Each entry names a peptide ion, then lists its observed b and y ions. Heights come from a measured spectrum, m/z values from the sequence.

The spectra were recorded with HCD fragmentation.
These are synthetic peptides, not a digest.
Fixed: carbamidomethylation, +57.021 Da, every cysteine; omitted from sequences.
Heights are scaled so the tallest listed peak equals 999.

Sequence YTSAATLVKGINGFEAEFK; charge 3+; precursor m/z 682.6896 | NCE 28
<pre>
    [147.11]=68 <y1>
    [265.12]=183 <b2>
    [294.18]=120 <y2>
    [620.32]=51 <y11^2>
    [669.86]=103 <y12^2>
    [726.40]=110 <y13^2>
    [776.92]=273 <y14^2>
    [807.42]=39 <b8>
    [812.42]=293 <b16^2>
    [812.44]=293 <y15^2>
    [827.39]=68 <y7>
    [847.96]=164 <y16^2>
    [891.48]=999 <y17^2>
    [941.44]=84 <y8>
    [942.00]=217 <y18^2>
    [1111.54]=168 <y10>
    [1239.64]=57 <y11>
    [1338.71]=43 <y12>
</pre>

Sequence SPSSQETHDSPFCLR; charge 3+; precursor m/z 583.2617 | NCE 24
<pre>
    [175.12]=28 <y1>
    [185.09]=297 <b2>
    [272.12]=41 <b3>
    [346.68]=72 <y5^2>
    [359.16]=18 <b4>
    [427.69]=27 <b8^2>
    [485.20]=106 <b9^2>
    [487.21]=21 <b5>
    [516.24]=69 <y8^2>
    [528.72]=128 <b10^2>
    [566.76]=100 <y9^2>
    [595.30]=20 <y4>
    [616.26]=20 <b6>
    [631.29]=51 <y10^2>
    [692.35]=200 <y5>
    [695.31]=86 <y11^2>
    [717.30]=23 <b7>
    [738.83]=315 <y12^2>
    [779.39]=123 <y6>
    [782.35]=999 <y13^2>
    [787.33]=41 <b14^2>
    [830.87]=62 <y14^2>
    [894.41]=67 <y7>
</pre>

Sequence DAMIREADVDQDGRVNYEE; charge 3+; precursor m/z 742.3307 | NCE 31
<pre>
    [148.06]=999 <y1>
    [187.07]=214 <b2>
    [277.10]=141 <y2>
    [318.11]=183 <b3>
    [358.67]=46 <b6^2>
    [431.20]=40 <b4>
    [440.17]=80 <y3>
    [451.71]=64 <b8^2>
    [501.24]=32 <b9^2>
    [554.21]=19 <y4>
    [558.75]=17 <b10^2>
    [587.30]=67 <b5>
    [716.34]=176 <b6>
    [786.86]=307 <b14^2>
    [787.38]=403 <b7>
    [836.39]=152 <b15^2>
    [866.40]=240 <y7>
    [893.41]=951 <b16^2>
    [897.90]=30 <y15^2>
    [902.40]=855 <b8>
    [954.44]=83 <y16^2>
    [974.94]=449 <b17^2>
    [981.43]=256 <y8>
    [1001.47]=239 <b9>
    [1019.96]=44 <y17^2>
    [1039.47]=526 <b18^2>
    [1109.49]=75 <y9>
    [1116.50]=357 <b10>
    [1224.51]=83 <y10>
    [1359.58]=93 <b12>
</pre>

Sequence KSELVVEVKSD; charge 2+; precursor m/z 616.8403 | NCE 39
<pre>
    [134.04]=176 <y1>
    [216.13]=380 <b2>
    [221.08]=407 <y2>
    [345.18]=204 <b3>
    [349.17]=999 <y3>
    [448.24]=290 <y4>
    [458.26]=238 <b4>
    [550.32]=25 <b10^2>
    [557.33]=515 <b5>
    [577.28]=143 <y5>
    [656.40]=299 <b6>
    [676.35]=120 <y6>
    [775.42]=62 <y7>
    [785.44]=362 <b7>
    [884.51]=176 <b8>
    [888.50]=31 <y8>
    [1104.58]=42 <y10>
</pre>

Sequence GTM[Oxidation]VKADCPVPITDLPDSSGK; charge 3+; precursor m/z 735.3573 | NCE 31
<pre>
    [147.11]=42 <y1>
    [159.08]=51 <b2>
    [291.17]=23 <y3>
    [306.11]=53 <b3>
    [378.20]=83 <y4>
    [405.18]=63 <b4>
    [440.19]=153 <b8^2>
    [488.71]=150 <b9^2>
    [538.25]=41 <b10^2>
    [565.29]=311 <y11^2>
    [590.28]=494 <y6>
    [604.31]=41 <b6>
    [643.32]=46 <b12^2>
    [703.36]=212 <y7>
    [719.34]=68 <b7>
    [818.39]=112 <y8>
    [879.37]=624 <b8>
    [919.44]=440 <y9>
    [1032.52]=77 <y10>
    [1075.49]=202 <b10>
    [1129.57]=999 <y11>
</pre>

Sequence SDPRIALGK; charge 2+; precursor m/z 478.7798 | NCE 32
<pre>
    [147.11]=46 <y1>
    [203.07]=12 <b2>
    [204.13]=74 <y2>
    [285.16]=1 <b5^2>
    [317.22]=14 <y3>
    [320.67]=3 <b6^2>
    [377.22]=1 <b7^2>
    [377.75]=999 <y7^2>
    [388.26]=5 <y4>
    [405.73]=1 <b8^2>
    [435.26]=1 <y8^2>
    [456.22]=3 <b4>
    [501.34]=7 <y5>
    [569.30]=2 <b5>
    [640.34]=10 <b6>
    [657.44]=3 <y6>
    [753.43]=8 <b7>
    [754.49]=23 <y7>
    [810.45]=6 <b8>
</pre>

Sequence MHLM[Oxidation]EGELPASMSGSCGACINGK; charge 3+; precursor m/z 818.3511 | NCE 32
<pre>
    [147.11]=116 <y1>
    [204.13]=276 <y2>
    [269.11]=126 <b2>
    [318.18]=278 <y3>
    [382.19]=116 <b3>
    [431.26]=134 <y4>
    [529.23]=120 <b4>
    [591.29]=173 <y5>
    [621.26]=127 <y12^2>
    [658.27]=134 <b5>
    [719.35]=304 <y7>
    [844.33]=464 <b7>
    [879.38]=205 <y8>
    [957.42]=999 <b8>
    [966.41]=120 <y9>
    [1023.43]=347 <y10>
    [1110.47]=274 <y11>
</pre>

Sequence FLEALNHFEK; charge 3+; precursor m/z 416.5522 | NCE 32
<pre>
    [147.11]=833 <y1>
    [261.16]=353 <b2>
    [276.16]=301 <y2>
    [280.64]=80 <y4^2>
    [337.67]=206 <y5^2>
    [394.21]=365 <y6^2>
    [423.22]=632 <y3>
    [429.73]=528 <y7^2>
    [494.25]=213 <y8^2>
    [550.79]=147 <y9^2>
    [560.28]=778 <y4>
    [674.33]=954 <y5>
    [787.41]=706 <y6>
    [858.45]=999 <y7>
    [987.49]=279 <y8>
</pre>